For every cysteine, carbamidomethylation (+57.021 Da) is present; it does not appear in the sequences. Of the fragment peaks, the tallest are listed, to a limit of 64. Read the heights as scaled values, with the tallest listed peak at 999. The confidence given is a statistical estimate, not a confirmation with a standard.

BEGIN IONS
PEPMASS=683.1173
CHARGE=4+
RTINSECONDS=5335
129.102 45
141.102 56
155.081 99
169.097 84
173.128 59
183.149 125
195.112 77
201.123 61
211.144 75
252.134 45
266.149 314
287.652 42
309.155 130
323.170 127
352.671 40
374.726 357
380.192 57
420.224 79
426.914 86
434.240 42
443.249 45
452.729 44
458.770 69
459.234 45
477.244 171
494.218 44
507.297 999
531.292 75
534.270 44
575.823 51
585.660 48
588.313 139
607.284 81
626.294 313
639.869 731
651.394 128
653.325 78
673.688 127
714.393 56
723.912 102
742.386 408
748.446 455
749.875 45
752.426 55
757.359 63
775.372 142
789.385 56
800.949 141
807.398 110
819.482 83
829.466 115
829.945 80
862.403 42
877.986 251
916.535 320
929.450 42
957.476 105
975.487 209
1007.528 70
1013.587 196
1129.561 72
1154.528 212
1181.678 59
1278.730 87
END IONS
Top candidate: ISPSGPGGPGPAPGPGPAPPAPPAPPPRGPK, probability 0.99
Modifications: none; Chemical formula: C125H193N35O34; Theoretical neutral mass: 2728.4449 Da; Precursor error: -1.8 ppm; Intensity explained: 72%; Cleavages seen: 15 of 30; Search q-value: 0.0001; Residues whose order the peaks leave open: I1-S2, P3-G8, P9-G10, P11-A12, P17-A18, P20-A21, P26-K31
Peak identities: y1-H2O at 129.10 | internal-PA-CO at 141.10 | internal-GP at 155.08 | internal-PA at 169.10 | a2 at 173.13 | internal-PP at 195.11 | b2 at 201.12 | internal-PGP at 252.13 | internal-PAP at 266.15 | internal-PGGP at 309.16 | internal-PGPA at 323.17 | y7++ at 374.73 | internal-PGPAP at 420.22 | y13+++ at 426.91 | internal-PAPPA at 434.24 | y9++ at 458.77 | internal-PGPAPG at 477.24 | y10++ at 507.30 | internal-PAPPAP at 531.29 | y19+++ at 585.66 | y13++ at 639.87 | y6 at 651.39 | b8 at 653.33 | y15++ at 723.91 | y7 at 748.45 | y16++ at 752.43 | b10-H2O at 789.39 | y17++ at 800.95 | b10 at 807.40 | y8 at 819.48 | y18++ at 829.47 | y19++ at 877.99 | y9 at 916.54 | b12-H2O at 957.48 | b12 at 975.49 | y10 at 1013.59 | b14 at 1129.56 | y12 at 1181.68 | y13 at 1278.73

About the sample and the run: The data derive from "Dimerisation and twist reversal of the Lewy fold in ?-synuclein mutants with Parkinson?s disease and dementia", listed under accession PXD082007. The sample analysed here came from Homo sapiens. Sample conditions: material: brain; extract: sarkosyl-insoluble fraction; method: label-free LC-MS/MS, Q Exactive Plus. Enzyme used for proteolysis: trypsin. Peptides were fragmented with HCD.